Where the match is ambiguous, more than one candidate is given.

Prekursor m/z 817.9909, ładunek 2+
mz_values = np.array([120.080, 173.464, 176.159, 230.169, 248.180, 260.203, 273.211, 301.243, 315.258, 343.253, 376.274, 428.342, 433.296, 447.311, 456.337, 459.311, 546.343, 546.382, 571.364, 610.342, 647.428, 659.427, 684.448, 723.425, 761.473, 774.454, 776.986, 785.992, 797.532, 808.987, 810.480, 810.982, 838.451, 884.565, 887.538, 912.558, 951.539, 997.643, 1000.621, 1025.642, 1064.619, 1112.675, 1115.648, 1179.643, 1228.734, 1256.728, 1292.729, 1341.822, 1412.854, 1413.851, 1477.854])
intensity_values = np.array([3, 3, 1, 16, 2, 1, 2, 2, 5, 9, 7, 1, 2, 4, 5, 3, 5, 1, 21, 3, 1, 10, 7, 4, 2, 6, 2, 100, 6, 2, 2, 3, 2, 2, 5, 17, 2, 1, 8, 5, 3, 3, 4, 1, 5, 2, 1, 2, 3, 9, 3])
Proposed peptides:
* [+229.1629]-LLDLLDISM[+15.9949]K[+229.1629] - confident
Formula: C68[13C]8H133N13[15N]2O21S; Calculated monoisotopic mass: 1633.9730 Da; Intensity explained: 84%; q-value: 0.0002; From protein: Guanine nucleotide exchange factor synembryn-like protein (CTHT_0058870, G0SCZ0); Protein positions: 237-246; Taxon: Chaetomium thermophilum
Fragment assignments: 230.169 (tag ion) | 315.258 (a1) | 343.253 (b1) | 376.274 (y1) | 428.342 (a2) | 456.337 (b2) | 459.311 (y2-CH4SO) | 546.343 (y3-CH4SO) | 571.364 (b3) | 610.342 (y3) | 659.427 (y4-CH4SO) | 684.448 (b4) | 723.425 (y4) | 774.454 (y5-CH4SO) | 785.992 (parent-CH4SO^2) | 797.532 (b5) | 808.987 (parent-H2O^2) | 838.451 (y5) | 884.565 (a6) | 887.538 (y6-CH4SO) | 912.558 (b6) | 951.539 (y6) | 997.643 (a7) | 1000.621 (y7-CH4SO) | 1025.642 (b7) | 1064.619 (y7) | 1112.675 (b8) | 1115.648 (y8-CH4SO) | 1179.643 (y8) | 1228.734 (y9-CH4SO) | 1292.729 (y9)

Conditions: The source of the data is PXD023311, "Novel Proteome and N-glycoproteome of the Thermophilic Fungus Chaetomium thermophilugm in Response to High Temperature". Source organism: Thermochaetoides thermophila. Sample details: strain: CGMCC 3.17990; material: mycelium; medium: CCM medium; time: 3 days growth; temperature: 30, 50 and 55 °C mixed in one TMT set; fraction: 14. The proteins were cleaved with trypsin. Fragmentation was carried out by HCD, with Q Exactive Plus as the instrument.